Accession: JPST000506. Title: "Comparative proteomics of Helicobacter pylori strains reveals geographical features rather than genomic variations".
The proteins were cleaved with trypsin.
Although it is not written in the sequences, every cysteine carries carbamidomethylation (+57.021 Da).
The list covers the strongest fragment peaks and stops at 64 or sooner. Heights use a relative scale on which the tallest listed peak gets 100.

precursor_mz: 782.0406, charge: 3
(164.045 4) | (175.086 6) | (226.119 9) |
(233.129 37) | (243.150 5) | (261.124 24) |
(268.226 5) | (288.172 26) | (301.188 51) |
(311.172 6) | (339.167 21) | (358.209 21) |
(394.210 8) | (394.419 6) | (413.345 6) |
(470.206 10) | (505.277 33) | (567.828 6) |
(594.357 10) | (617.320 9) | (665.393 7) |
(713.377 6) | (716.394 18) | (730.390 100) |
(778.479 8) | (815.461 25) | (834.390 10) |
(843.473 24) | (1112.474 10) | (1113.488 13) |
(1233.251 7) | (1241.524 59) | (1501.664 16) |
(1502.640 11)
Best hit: (pyro)-QLGGMLNHYDEPYLPQFGPGK (near certain)
Share of listed intensity explained: 70% | Cleavages seen: 10 of 20
Annotated peaks: y7 at 730.390; b11 at 1241.524; y3 at 301.188; internal PY-CO at 233.129; y5 at 505.277; internal PY at 261.124; y8 at 843.473; b4 at 339.167; y4 at 358.209; b13 at 1501.664; b10 at 1112.474; b8 at 834.390; b5 at 470.206; internal PQ at 226.119; a4 at 311.172